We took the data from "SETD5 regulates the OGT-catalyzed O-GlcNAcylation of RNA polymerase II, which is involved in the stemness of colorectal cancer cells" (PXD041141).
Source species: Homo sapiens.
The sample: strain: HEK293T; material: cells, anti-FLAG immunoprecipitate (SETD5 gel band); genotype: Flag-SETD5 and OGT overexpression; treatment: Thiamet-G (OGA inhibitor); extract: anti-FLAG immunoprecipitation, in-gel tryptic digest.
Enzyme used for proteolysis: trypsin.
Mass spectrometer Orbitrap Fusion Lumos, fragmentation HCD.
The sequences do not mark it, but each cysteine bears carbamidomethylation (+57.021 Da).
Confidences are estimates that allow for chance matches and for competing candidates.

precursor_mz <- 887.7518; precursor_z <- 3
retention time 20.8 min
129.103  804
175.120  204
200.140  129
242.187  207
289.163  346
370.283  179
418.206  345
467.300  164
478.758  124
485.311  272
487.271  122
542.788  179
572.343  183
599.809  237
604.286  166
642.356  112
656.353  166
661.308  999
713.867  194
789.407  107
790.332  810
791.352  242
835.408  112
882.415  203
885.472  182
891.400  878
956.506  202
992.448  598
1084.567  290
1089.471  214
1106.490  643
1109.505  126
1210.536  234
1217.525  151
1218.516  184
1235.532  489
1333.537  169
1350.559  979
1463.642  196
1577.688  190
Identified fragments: y1 175.120, y2 289.163, y3 418.206, y4 604.286, y5 661.308, y7 891.400, y8 992.448, y9 1106.490, y10 1235.532, y11 1350.559, y12 1463.642, y13 1577.688, y21²⁺ 1210.536, b2 242.187, b3 370.283, b4 485.311, b5 572.343, b8 885.472, b9 956.506, b9²⁺ 478.758, b10 1084.567, b10²⁺ 542.788, b11²⁺ 599.809, b12²⁺ 656.353, b13²⁺ 713.867, b15²⁺ 835.408, y9-NH3 1089.471, y10-H2O 1217.525, y10-NH3 1218.516, y11-NH3 1333.537, b4-H2O 467.300
Proposed peptide: KIKN[+0.9840]SPSEAQNLDENTTEGWENR - 0.90
Chemical formula: C110H173N33O44
Share of listed intensity explained: 78%
Bond coverage: 18 of 22
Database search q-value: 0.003
Protein match: Histone-lysine N-methyltransferase SETD5 (SETD5, Q9C0A6)
Residues: 187-209
Protein's organism: Homo sapiens
Stretches of unproven order: K1-I2, P6-E8, T17-E18